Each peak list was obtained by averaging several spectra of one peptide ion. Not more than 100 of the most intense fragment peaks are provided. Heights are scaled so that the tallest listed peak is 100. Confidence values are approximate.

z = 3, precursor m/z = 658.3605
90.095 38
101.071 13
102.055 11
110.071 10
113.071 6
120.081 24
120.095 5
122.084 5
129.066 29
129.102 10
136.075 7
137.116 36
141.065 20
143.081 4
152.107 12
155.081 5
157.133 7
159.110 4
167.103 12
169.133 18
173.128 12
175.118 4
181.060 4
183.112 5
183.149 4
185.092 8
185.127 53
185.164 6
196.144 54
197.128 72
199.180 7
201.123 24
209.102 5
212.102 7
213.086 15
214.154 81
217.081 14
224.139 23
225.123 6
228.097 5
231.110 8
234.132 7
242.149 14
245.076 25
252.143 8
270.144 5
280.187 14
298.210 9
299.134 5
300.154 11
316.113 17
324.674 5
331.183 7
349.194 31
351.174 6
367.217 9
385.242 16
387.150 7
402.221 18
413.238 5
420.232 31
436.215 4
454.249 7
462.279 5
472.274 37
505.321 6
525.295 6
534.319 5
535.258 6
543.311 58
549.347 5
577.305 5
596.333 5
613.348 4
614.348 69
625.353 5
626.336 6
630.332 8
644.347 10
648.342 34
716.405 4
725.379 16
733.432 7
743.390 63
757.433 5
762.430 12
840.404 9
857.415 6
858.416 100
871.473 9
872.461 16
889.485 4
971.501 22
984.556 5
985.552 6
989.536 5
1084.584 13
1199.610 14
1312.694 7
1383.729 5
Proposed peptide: QLPDK[Label:13C(6)15N(2)]AIDLIDEAASSIR[Label:13C(6)15N(4)]
Match probability: 0.99
Modifications: a heavy SILAC label on K5 and a heavy SILAC label on R18
Monoisotopic mass: 1972.0596 Da
Cleavages seen: 14 of 17
Source protein: Chaperone protein ClpB (clpB, P63284)
Residues: 385-402
Peak annotations: 858.416 -> y8, 214.154 -> a2, 614.348 -> y6, 743.390 -> y7, 543.311 -> y5, 185.127 -> y1, 472.274 -> y4, 648.342 -> y12-NH3++, 420.232 -> int PDK[Label:13C(6)15N(2)]A, 349.194 -> int PDK[Label:13C(6)15N(2)], 245.076 -> int DE, 201.123 -> int SI, 224.139 -> b2-H2O, 971.501 -> y9, 316.113 -> int DEA, 725.379 -> y7-H2O, 872.461 -> b8-NH3, 385.242 -> y3, 213.086 -> int PD, 1199.610 -> y11, 242.149 -> b2, 217.081 -> int DE-CO, 101.071 -> a1, 1084.584 -> y10, 173.128 -> int SI-CO, 102.055 -> immonium E, 300.154 -> int AID, 644.347 -> b6-NH3, 298.210 -> y2, 840.404 -> y8-H2O, 871.473 -> b8-H2O, 185.092 -> int PD-CO, 252.143 -> int DK[Label:13C(6)15N(2)], 1312.694 -> y12, 387.150 -> int DEAA, 985.552 -> b9-H2O isotope, 225.123 -> b2-NH3, 525.295 -> y5-H2O, 757.433 -> b7-NH3, 183.112 -> int SI-H2O, 462.279 -> int LPDK[Label:13C(6)15N(2)], 1383.729 -> y13, 596.333 -> y6-H2O, 984.556 -> b9-H2O, 413.238 -> int AIDL, 436.215 -> b4-H2O, 143.081 -> int AA, 889.485 -> b8

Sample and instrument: Organism(s): Escherichia coli. How were the ions fragmented? By HCD.